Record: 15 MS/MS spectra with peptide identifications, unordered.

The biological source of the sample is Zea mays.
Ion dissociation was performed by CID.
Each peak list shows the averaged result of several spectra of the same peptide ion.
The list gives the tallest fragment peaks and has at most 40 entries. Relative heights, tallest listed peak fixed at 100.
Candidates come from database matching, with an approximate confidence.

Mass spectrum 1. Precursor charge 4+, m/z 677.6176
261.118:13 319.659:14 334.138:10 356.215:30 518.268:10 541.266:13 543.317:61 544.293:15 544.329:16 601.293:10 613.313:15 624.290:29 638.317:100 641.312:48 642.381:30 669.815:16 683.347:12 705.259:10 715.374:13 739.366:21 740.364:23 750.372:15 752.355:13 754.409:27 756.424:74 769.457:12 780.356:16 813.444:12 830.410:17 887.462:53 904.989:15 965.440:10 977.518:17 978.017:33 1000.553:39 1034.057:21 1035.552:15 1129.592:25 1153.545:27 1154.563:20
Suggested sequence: LAENNVLFEGILLKPSMVTPGAEHK [high]
Bonds covered: 6 of 24
Order not shown by the fragments: L1-V6, F8-K14, P15-V18, G21-K25
Fragment annotation: 541.266 [y5] | 638.317 [y6] | 319.659 [y6^2] | 739.366 [y7] | 1153.545 [y11] | 977.518 [y18^2] | 1034.057 [y19^2] | 641.312 [b6] | 754.409 [b7] | 1035.552 [b19^2] | 624.290 [b6-NH3] | 613.313 [a6] | 334.138 [internal FEG] | 978.017 [y18^2 iso1] | 1154.563 [y11 iso1]

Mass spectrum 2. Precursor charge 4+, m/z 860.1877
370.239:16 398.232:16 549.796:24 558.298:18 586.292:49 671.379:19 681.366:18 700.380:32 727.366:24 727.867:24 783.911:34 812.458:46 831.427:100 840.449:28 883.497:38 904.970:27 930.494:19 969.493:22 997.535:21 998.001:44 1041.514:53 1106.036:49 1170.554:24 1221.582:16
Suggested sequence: LAGGVGMILANTEESGEELIADSHLVPATMVGQK [high]
Bonds covered: 16 of 33
Order not shown by the fragments: L1-V5, G6-M7, A21-L25, P27-K34
Fragment annotation: 831.427 [y8] | 930.494 [y9] | 727.366 [y14^2] | 783.911 [y15^2] | 840.449 [y16^2] | 904.970 [y17^2] | 969.493 [y18^2] | 998.001 [y19^2] | 1041.514 [y20^2] | 1106.036 [y21^2] | 1170.554 [y22^2] | 398.232 [b5] | 586.292 [b7] | 812.458 [b9] | 883.497 [b10] | 997.535 [b11] | 681.366 [b8-H2O] | 370.239 [a5] | 558.298 [a7] | 727.867 [y14^2 iso1]

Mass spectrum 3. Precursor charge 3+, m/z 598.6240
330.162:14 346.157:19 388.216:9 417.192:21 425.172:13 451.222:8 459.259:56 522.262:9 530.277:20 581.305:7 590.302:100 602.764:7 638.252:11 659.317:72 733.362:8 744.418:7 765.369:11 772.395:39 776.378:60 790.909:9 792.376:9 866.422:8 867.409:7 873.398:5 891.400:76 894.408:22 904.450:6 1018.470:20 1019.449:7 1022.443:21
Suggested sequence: HAHALELMDWMVNAR [very high]
Bonds covered: 9 of 14
Order not shown by the fragments: H1-H3, V12-R15
Fragment annotation: 459.259 [y4] | 590.302 [y5] | 776.378 [y6] | 891.400 [y7] | 1022.443 [y8] | 346.157 [b3] | 417.192 [b4] | 530.277 [b5] | 659.317 [b6] | 330.162 [b6^2] | 772.395 [b7] | 1018.470 [b9] | 602.764 [b10^2] | 873.398 [y7-H2O] | 451.222 [internal HALE]

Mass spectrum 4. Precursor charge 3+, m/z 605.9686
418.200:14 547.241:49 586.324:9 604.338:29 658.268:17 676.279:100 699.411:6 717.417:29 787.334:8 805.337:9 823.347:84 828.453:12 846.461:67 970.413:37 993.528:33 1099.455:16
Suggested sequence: KFLQSLEFFEENER [very high]
Bonds covered: 7 of 13
Order not shown by the fragments: K1-S5, N12-R14
Fragment annotation: 418.200 [y3] | 547.241 [y4] | 676.279 [y5] | 823.347 [y6] | 970.413 [y7] | 1099.455 [y8] | 604.338 [b5] | 717.417 [b6] | 846.461 [b7] | 993.528 [b8] | 658.268 [y5-H2O] | 805.337 [y6-H2O] | 586.324 [b5-H2O] | 699.411 [b6-H2O] | 828.453 [b7-H2O]

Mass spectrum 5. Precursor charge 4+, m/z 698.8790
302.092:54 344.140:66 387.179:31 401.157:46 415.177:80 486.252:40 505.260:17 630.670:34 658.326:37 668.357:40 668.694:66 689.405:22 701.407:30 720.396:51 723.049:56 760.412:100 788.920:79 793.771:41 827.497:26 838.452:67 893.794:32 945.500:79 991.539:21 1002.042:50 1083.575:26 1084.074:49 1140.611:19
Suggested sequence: LDDAVLYIDVVHANAAEGVKPLVGSAR [high]
Bonds covered: 11 of 26
Order not shown by the fragments: D9-V10, A13-V19, K20-R27
Fragment annotation: 827.497 [y8] | 720.396 [y15^2] | 788.920 [y16^2] | 838.452 [y17^2] | 945.500 [y19^2] | 630.670 [y19^3] | 1002.042 [y20^2] | 668.357 [y20^3] | 1083.575 [y21^2] | 760.412 [y22^3] | 893.794 [y26^3] | 344.140 [b3] | 415.177 [b4] | 387.179 [a4] | 302.092 [internal DDA] | 401.157 [internal DDAV] | 505.260 [internal LYID] | 668.694 [y20^3 iso1] | 1084.074 [y21^2 iso1]

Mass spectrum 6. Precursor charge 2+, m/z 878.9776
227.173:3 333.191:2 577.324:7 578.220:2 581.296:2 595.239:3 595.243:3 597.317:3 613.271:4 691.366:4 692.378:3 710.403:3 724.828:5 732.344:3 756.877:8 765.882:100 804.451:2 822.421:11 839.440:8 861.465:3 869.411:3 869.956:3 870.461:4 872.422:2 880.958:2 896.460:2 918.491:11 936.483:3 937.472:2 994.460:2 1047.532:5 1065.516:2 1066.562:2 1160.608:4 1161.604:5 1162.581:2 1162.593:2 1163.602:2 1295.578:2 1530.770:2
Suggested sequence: ILPN[Deamidated]GTLEGGINPYGIK [very high]
Bonds covered: 9 of 16
Order not shown by the fragments: P3-T6, P13-K17
Fragment annotation: 577.324 [y5] | 691.366 [y6] | 804.451 [y7] | 861.465 [y8] | 918.491 [y9] | 1047.532 [y10] | 1160.608 [y11] | 1530.770 [y15] | 765.882 [y15^2] | 822.421 [y16^2] | 227.173 [b2] | 597.317 [b6] | 710.403 [b7] | 839.440 [b8] | 896.460 [b9] | 1066.562 [b11] | 756.877 [y15-H2O^2] | 692.378 [b7-H2O] | 1162.593 [b12-H2O] | 869.956 [precursor-H2O^2] | 870.461 [precursor-NH3^2] | 613.271 [internal PN[Deamidated]GTLE] | 1161.604 [y11 iso1] | 1163.602 [b12-H2O iso1]

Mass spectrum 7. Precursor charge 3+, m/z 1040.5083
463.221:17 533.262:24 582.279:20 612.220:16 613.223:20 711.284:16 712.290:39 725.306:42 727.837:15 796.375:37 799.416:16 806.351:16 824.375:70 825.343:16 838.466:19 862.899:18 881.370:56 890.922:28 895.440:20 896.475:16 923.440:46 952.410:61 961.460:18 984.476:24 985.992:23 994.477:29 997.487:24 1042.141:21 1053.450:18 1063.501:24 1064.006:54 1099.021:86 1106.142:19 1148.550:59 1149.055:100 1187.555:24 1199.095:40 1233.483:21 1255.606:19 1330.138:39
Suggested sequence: IADYFDVVAGTSTGGLLAAMLTAPGQDHDGR [high]
Bonds covered: 10 of 30
Order not shown by the fragments: I1-Y4, G10-T11, S12-L21, P24-R31
Fragment annotation: 881.370 [y8] | 952.410 [y9] | 1053.450 [y10] | 984.476 [y20^2] | 1063.501 [y22^2] | 1099.021 [y23^2] | 1148.550 [y24^2] | 1255.606 [y26^2] | 463.221 [b4] | 725.306 [b6] | 824.375 [b7] | 923.440 [b8] | 994.477 [b9] | 806.351 [b7-H2O] | 796.375 [a7] | 895.440 [a8] | 1064.006 [y22^2 iso1] | 1149.055 [y24^2 iso1]

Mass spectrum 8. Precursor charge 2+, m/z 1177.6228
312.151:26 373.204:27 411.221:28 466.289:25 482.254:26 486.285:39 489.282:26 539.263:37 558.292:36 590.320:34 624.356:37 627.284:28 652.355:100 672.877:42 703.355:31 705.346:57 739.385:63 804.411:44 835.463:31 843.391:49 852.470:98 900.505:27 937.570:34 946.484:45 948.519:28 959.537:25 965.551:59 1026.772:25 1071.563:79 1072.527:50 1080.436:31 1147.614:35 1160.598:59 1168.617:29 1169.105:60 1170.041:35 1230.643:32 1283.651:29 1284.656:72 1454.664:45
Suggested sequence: IPAEAGISIIC[Carbamidomethyl]ASPGIVDTNVTR [very high]
Bonds covered: 13 of 22
Order not shown by the fragments: I1-P2, A3-E4, C11-S13, P14-I16, N20-R23
Fragment annotation: 489.282 [y4] | 590.320 [y5] | 705.346 [y6] | 804.411 [y7] | 1071.563 [y10] | 1072.527 [y21^2] | 411.221 [b4] | 482.254 [b5] | 539.263 [b6] | 652.355 [b7] | 739.385 [b8] | 852.470 [b9] | 965.551 [b10] | 1283.651 [b13] | 624.356 [a7] | 937.570 [a10] | 1168.617 [precursor-H2O^2] | 1169.105 [precursor-NH3^2]

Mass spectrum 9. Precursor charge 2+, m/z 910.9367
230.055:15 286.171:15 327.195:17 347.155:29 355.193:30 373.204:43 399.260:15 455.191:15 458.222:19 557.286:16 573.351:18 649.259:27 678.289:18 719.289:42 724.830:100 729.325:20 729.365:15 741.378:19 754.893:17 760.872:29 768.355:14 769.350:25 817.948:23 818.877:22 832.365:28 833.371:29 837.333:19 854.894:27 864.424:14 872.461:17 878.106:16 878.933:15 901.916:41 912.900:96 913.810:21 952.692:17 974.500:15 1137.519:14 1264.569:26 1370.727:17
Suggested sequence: LATSPSGDFLLAADDN[Deamidated]GR [high]
Bonds covered: 8 of 17
Order not shown by the fragments: L1-A2, P5-S6, G7-D8, F9-L10, A12-D15, N16-R18
Fragment annotation: 347.155 [y3] | 719.289 [y7] | 832.365 [y8] | 1264.569 [y12] | 724.830 [y14^2] | 768.355 [y15^2] | 818.877 [y16^2] | 286.171 [b3] | 373.204 [b4] | 557.286 [b6] | 729.325 [b8] | 355.193 [b4-H2O] | 901.916 [precursor-H2O^2] | 833.371 [y8 iso1]

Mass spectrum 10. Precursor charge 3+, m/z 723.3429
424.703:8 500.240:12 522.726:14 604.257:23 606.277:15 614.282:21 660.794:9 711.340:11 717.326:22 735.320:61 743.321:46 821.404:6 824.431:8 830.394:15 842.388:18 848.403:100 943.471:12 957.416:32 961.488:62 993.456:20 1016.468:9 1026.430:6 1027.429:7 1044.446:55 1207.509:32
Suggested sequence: HPEIEELIYSDVENSEHK [very high]
Bonds covered: 10 of 17
Taxon: Zea mays
Order not shown by the fragments: H1-E5, S15-K18
Fragment annotation: 500.240 [y4] | 614.282 [y5] | 743.321 [y6] | 842.388 [y7] | 957.416 [y8] | 1044.446 [y9] | 522.726 [y9^2] | 1207.509 [y10] | 604.257 [y10^2] | 660.794 [y11^2] | 606.277 [b5] | 735.320 [b6] | 848.403 [b7] | 424.703 [b7^2] | 961.488 [b8] | 1026.430 [y9-H2O] | 1027.429 [y9-NH3] | 830.394 [b7-H2O] | 943.471 [b8-H2O] | 711.340 [internal PEIEEL]

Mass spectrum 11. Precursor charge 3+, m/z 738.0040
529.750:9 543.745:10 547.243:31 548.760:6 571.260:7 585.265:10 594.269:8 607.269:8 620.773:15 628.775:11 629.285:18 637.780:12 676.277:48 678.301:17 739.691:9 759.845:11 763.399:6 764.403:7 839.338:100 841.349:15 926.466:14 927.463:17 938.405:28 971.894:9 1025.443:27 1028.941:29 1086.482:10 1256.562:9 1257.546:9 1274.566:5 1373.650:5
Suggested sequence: GVIELHNYC[Carbamidomethyl]TSVYEEGDAR [very high]
Bonds covered: 9 of 18
Order not shown by the fragments: G1-I3, E4-N7, E15-R19
Fragment annotation: 547.243 [y5] | 676.277 [y6] | 839.338 [y7] | 938.405 [y8] | 1025.443 [y9] | 971.894 [y16^2] | 763.399 [b7] | 926.466 [b8] | 1086.482 [b9] | 543.745 [b9^2] | 594.269 [b10^2] | 1274.566 [b11] | 637.780 [b11^2] | 1373.650 [b12] | 585.265 [b10-H2O^2] | 1256.562 [b11-H2O] | 1257.546 [b11-NH3] | 628.775 [b11-H2O^2] | 629.285 [b11-NH3^2] | 678.301 [b12-H2O^2] | 759.845 [b13-H2O^2]

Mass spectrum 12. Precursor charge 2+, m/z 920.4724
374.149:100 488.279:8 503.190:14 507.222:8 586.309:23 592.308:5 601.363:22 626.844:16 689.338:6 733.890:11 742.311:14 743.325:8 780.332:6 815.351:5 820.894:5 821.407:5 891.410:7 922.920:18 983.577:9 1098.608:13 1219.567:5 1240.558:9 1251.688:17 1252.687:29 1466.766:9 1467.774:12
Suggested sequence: KYPVLPTLADPAAEPEE [high]
Bonds covered: 6 of 16
Order not shown by the fragments: K1-V4, P6-A9, P11-A13, P15-E17
Fragment annotation: 374.149 [y3] | 503.190 [y4] | 742.311 [y7] | 488.279 [b4] | 601.363 [b5] | 983.577 [b9] | 1098.608 [b10] | 1466.766 [b14] | 733.890 [b14^2] | 743.325 [y7 iso1] | 1467.774 [b14 iso1]

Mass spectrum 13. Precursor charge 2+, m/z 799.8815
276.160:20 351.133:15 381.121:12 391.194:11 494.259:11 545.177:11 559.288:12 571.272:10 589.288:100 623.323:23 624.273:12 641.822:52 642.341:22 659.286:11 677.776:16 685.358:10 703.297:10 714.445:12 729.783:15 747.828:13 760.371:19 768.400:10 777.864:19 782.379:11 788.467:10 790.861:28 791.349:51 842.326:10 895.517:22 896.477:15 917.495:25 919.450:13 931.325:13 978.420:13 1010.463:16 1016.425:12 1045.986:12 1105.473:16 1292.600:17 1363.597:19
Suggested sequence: HVASVQWSDPTDTR [high]
Bonds covered: 5 of 13
Order not shown by the fragments: H1-V5, Q6-W7, S8-D9, P10-T11, T13-R14
Fragment annotation: 276.160 [y2] | 391.194 [y3] | 589.288 [y5] | 791.349 [y7] | 1105.473 [y9] | 494.259 [b5] | 1010.463 [b9] | 571.272 [y5-H2O] | 790.861 [precursor-H2O^2]

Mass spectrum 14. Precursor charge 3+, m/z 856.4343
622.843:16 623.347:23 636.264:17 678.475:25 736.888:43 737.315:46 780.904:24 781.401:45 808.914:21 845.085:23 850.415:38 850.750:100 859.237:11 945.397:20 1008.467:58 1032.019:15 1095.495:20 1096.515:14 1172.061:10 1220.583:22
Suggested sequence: KPILLIHGEQDNNSGTLTMQSDR [high]
Bonds covered: 8 of 22
Order not shown by the fragments: K1-I6, H7-D11, T16-L17, Q20-R23
Fragment annotation: 636.264 [y5] | 737.315 [y6] | 1008.467 [y9] | 1095.495 [y10] | 945.397 [y17^2] | 678.475 [b6] | 622.843 [b11^2] | 736.888 [b13^2] | 808.914 [b15^2] | 1032.019 [b19^2] | 850.750 [precursor-NH3^3] | 623.347 [b11^2 iso1] | 1096.515 [y10 iso1]

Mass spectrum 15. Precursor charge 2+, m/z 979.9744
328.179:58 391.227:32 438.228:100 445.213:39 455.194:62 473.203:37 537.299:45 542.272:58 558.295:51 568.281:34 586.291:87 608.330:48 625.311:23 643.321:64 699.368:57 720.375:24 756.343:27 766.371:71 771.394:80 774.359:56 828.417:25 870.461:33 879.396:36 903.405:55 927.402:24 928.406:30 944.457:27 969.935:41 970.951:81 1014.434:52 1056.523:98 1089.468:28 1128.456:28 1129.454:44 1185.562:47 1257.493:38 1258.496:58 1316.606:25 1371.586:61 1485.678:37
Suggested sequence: IVDVDTMEGEVYAVYQK [very high]
Bonds covered: 10 of 16
Order not shown by the fragments: I1-D3, V4-D5, G9-E10, Y15-K17
Fragment annotation: 438.228 [y3] | 537.299 [y4] | 608.330 [y5] | 771.394 [y6] | 870.461 [y7] | 1056.523 [y9] | 1185.562 [y10] | 1316.606 [y11] | 328.179 [b3] | 542.272 [b5] | 643.321 [b6] | 774.359 [b7] | 903.405 [b8] | 1089.468 [b10] | 625.311 [b6-H2O] | 756.343 [b7-H2O] | 970.951 [precursor-H2O^2]